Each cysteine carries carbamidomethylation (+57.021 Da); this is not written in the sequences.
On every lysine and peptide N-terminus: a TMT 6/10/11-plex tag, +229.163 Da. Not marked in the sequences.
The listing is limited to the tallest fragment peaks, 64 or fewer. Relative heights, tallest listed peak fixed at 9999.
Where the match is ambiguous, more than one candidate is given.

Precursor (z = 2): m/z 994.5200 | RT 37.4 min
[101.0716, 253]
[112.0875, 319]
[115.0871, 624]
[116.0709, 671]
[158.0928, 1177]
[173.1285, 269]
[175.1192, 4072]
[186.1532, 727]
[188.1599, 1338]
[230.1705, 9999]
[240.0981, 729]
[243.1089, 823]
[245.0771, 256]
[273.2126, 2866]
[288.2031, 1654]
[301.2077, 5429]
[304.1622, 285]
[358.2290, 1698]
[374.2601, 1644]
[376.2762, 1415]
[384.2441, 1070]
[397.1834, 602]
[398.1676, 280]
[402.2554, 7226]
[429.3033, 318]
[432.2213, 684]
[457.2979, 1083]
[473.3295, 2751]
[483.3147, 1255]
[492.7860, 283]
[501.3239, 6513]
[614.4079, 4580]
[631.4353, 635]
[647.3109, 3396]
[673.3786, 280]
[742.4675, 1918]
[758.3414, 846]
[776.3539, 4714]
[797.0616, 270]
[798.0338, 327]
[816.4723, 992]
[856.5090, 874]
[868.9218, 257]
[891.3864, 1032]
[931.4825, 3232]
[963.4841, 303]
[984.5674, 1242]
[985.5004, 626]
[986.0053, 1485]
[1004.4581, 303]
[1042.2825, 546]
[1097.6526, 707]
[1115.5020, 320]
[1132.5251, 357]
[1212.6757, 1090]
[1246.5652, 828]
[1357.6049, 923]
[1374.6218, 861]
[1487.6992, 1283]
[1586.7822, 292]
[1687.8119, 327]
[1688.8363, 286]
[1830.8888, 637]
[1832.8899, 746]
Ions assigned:
  101.0716 Q immonium
  112.0875 R-17 immonium
  158.0928 y1-17
  175.1192 y1
  230.1705 cleaved tag
  243.1089 internal QN
  245.0771 internal DE
  273.2126 a1
  301.2077 b1
  304.1622 y2
  374.2601 a2
  384.2441 b2-18
  402.2554 b2
  432.2213 y3
  473.3295 a3
  483.3147 b3-18
  501.3239 b3
  614.4079 b4
  647.3109 y5
  742.4675 b5
  758.3414 y6-18
  776.3539 y6
  856.5090 b6
  891.3864 y7
  984.5674 b7
  986.0053 parent-17^2
  1004.4581 y8
  1097.6526 b8
  1115.5020 y9-17
  1132.5251 y9
  1212.6757 b9
  1246.5652 y10
  1357.6049 y11-17
  1374.6218 y11
  1487.6992 y12
  1586.7822 y13
  1687.8119 y14
Match: ATVLQNQLDESQQER
Chance of being right: 99%
Mods: only the fixed ones; Monoisotopic mass: 1987.0173 Da; Precursor error: +4.1 ppm; Intensity explained: 78%; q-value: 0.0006; Source protein: Calcium-binding and coiled-coil domain-containing protein 1 (Calcoco1, Q8CGU1); Protein positions: 146-160; Protein's organism: Mus musculus; Measured neutral mass: 1987.025 Da

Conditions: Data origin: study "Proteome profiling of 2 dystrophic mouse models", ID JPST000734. The sample originates from Mus musculus. Conditions of this sample: strain: C57BL/6 background; material: tibialis anterior muscle; health: mixed: healthy and Duchenne muscular dystrophy models; multiplexed genotypes: wild type, mdx, mdx52 (3 mice each); fraction: IEF fraction 27. Enzyme: trypsin. Mass spectrometer: Q Exactive. Fragmentation method: HCD.